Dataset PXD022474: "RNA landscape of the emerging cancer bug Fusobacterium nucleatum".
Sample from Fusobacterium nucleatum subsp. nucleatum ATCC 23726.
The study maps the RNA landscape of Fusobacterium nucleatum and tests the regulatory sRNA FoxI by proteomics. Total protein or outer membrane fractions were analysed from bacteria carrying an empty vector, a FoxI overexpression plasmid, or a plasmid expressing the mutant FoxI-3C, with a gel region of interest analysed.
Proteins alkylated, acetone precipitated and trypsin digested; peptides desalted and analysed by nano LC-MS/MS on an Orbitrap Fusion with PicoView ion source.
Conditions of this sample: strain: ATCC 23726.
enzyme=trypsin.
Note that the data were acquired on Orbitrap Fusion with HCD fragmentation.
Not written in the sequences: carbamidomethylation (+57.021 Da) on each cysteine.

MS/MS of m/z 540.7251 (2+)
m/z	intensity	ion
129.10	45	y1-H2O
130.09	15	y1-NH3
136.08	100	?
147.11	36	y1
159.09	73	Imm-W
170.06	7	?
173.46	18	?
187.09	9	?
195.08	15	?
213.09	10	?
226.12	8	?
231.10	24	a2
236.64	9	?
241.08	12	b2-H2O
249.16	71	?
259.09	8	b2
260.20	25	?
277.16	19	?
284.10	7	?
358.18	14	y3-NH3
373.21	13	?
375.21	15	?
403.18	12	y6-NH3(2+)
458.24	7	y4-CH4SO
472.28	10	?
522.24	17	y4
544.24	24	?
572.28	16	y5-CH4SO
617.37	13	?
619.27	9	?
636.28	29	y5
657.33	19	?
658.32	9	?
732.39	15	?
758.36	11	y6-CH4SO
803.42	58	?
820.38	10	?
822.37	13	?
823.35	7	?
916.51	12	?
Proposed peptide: EEWNM[Oxidation]NNK
Confidence: 0.99
Mods: oxidation on M5; Elemental formula: C44H65N13O17S; Theoretical neutral mass: 1079.4342 Da; Precursor error: +1.3 ppm; Observed mass: 1079.436 Da
Probably co-isolated: YLADNKDIK, charge 2, m/z 540.29; its peaks: 260.20 is y2, 277.16 is b2, 617.37 is y5, 732.39 is y6, 803.42 is y7, 820.38 is b7, 916.51 is y8